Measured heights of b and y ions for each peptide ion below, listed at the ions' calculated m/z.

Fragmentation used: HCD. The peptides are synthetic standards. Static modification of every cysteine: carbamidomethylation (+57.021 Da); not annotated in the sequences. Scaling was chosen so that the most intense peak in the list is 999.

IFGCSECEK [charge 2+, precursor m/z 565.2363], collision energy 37
147.113 90 [y1]
261.160 180 [b2]
276.155 90 [y2]
318.181 40 [b3]
406.649 40 [y6^2]
436.186 609 [y3]
508.694 20 [y8^2]
565.229 160 [y4]
652.261 390 [y5]
812.291 180 [y6]
869.313 999 [y7]
1016.381 350 [y8]

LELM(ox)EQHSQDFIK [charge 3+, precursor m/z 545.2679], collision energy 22
147.113 20 [y1]
243.134 230 [b2]
356.218 10 [b3]
407.265 20 [y3]
437.725 10 [y7^2]
501.754 10 [y8^2]
566.275 30 [y9^2]
614.269 20 [b10^2]
639.793 140 [y10^2]
687.803 20 [b11^2]
696.335 999 [y11^2]
737.383 10 [y6]
760.856 310 [y12^2]

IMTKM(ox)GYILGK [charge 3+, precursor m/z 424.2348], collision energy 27
147.113 110 [y1]
204.134 370 [y2]
215.655 10 [y4^2]
245.132 90 [b2]
317.218 270 [y3]
430.302 110 [y4]
463.262 290 [y8^2]
513.786 999 [y9^2]
579.307 989 [y10^2]
593.366 30 [y5]
650.387 210 [y6]
797.423 330 [y7]
841.395 50 [b7]
925.518 60 [y8]
954.479 50 [b8]
1026.565 30 [y9]